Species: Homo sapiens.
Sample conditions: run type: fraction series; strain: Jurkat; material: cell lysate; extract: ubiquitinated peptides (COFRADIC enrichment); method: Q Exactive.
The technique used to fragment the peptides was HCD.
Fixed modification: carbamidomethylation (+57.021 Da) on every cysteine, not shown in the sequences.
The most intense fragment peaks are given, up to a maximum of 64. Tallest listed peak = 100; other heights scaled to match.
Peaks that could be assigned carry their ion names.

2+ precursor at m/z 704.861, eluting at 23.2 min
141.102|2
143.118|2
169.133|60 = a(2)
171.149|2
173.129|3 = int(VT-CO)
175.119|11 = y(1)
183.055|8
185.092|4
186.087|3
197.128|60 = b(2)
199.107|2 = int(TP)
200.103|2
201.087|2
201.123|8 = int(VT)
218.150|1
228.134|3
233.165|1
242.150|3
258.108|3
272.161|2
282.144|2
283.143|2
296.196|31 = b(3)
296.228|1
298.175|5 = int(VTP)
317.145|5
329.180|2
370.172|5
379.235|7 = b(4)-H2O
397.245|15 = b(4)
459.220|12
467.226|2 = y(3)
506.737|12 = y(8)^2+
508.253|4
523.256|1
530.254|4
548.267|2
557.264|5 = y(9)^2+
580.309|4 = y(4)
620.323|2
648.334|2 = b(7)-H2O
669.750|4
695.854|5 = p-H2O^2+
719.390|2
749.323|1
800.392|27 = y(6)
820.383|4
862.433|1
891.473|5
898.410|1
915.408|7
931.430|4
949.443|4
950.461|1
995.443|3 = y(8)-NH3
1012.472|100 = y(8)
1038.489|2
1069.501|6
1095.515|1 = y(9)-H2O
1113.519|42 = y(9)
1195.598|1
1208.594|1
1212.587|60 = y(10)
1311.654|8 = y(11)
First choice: PVVTPDGYLYER
Assignment confidence: 0.99
Monoisotopic mass: 1407.7034 Da
Protein match: Nitric oxide synthase-interacting protein (NOSIP, Q9Y314)
Position in protein: 56-67
Neutral mass: 1407.707 Da